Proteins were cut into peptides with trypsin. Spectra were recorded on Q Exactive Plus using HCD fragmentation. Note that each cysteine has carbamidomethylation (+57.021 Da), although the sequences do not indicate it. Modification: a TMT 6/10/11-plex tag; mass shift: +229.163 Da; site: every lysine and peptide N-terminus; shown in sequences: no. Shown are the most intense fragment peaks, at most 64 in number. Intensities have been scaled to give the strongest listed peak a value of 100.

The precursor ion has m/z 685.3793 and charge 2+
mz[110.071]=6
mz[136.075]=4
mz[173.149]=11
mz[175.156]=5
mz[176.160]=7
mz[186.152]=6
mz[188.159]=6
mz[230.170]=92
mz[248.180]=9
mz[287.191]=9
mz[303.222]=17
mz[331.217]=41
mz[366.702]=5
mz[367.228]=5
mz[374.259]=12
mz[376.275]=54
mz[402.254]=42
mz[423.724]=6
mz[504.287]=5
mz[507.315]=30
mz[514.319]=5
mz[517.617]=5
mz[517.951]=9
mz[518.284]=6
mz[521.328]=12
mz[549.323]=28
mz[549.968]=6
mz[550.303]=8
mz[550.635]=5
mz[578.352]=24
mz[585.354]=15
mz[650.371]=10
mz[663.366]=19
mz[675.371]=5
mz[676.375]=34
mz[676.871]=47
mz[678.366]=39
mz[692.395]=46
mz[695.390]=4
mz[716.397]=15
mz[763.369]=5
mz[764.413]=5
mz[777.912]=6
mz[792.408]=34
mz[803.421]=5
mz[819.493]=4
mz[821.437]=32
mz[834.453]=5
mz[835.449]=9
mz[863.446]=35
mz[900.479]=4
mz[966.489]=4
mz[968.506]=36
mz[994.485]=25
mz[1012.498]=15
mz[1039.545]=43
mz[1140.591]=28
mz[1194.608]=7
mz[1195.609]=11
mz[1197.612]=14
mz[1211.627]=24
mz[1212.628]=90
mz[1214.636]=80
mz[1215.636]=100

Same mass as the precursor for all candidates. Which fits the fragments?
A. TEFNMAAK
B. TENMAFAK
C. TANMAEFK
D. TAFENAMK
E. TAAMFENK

D.

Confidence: 0.99
Explained peaks: whole tag at 230.170, a1 at 303.222, b1 at 331.217, a2 at 374.259, y1 at 376.275, b2 at 402.254, y2 at 507.315, a3 at 521.328, b3 at 549.323, y3 at 578.352, a4 at 650.371, y4-NH3 at 675.371, parent-H2O 2+ at 676.375, parent-NH3 2+ at 676.871, b4 at 678.366, y4 at 692.395, a5 at 764.413, b5 at 792.408, y5-H2O at 803.421, y5 at 821.437, a6 at 835.449, b6 at 863.446, a7 at 966.489, y6 at 968.506, b7 at 994.485, y7 at 1039.545